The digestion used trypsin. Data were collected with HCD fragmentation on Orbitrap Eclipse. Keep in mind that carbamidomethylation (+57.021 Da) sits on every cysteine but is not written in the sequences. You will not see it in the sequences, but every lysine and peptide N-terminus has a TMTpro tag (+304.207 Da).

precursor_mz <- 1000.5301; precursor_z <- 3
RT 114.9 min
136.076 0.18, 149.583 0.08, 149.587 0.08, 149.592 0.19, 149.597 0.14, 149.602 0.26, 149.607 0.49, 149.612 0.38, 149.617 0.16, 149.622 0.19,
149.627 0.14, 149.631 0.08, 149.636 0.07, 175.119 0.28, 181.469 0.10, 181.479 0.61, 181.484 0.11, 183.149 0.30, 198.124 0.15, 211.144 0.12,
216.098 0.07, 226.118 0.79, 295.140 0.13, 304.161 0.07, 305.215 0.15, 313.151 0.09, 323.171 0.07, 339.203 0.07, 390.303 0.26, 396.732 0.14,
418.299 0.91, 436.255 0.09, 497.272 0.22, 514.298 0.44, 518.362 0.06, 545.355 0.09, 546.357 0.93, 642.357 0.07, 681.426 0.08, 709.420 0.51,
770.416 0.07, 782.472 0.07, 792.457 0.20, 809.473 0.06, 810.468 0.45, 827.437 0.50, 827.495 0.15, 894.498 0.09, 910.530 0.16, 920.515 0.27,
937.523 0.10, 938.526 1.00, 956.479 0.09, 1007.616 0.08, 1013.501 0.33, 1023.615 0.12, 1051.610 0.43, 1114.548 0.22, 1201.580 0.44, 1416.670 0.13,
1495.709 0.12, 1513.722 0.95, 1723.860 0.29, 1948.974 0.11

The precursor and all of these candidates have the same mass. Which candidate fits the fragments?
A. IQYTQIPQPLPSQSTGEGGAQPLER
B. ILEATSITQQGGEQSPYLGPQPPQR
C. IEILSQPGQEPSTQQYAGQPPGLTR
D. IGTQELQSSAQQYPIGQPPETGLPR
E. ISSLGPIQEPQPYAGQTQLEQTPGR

IQYTQIPQPLPSQSTGEGGAQPLER, candidate A. Matched fragment ions of the b and y series: 20 for A, 2 for B, 2 for C, 2 for D and 2 for E.

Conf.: high, 99%
Fragment assignments:
Y immonium	136.076
y1	175.119
internal IP-CO	183.149
internal PQ-CO	198.124
internal IP	211.144
internal SQ	216.098
internal PQ	226.118
internal PSQ-H2O	295.140
y2	304.161
cleaved tag	305.215
internal PSQ	313.151
internal PQP	323.171
internal QIP	339.203
a1	390.303
b1	418.299
internal IPQP	436.255
y4-NH3	497.272
y4	514.298
a2	518.362
b2	546.357
y5	642.357
a3	681.426
b3	709.420
y7	770.416
a4	782.472
b4-H2O	792.457
b4	810.468
y8	827.437
a5	910.530
b5-H2O	920.515
b5	938.526
y9	956.479
y10	1013.501
a6	1023.615
b6	1051.610
y11	1114.548
y12	1201.580
y14	1416.670
y15-H2O	1495.709
y15	1513.722
y17	1723.860
y19	1948.974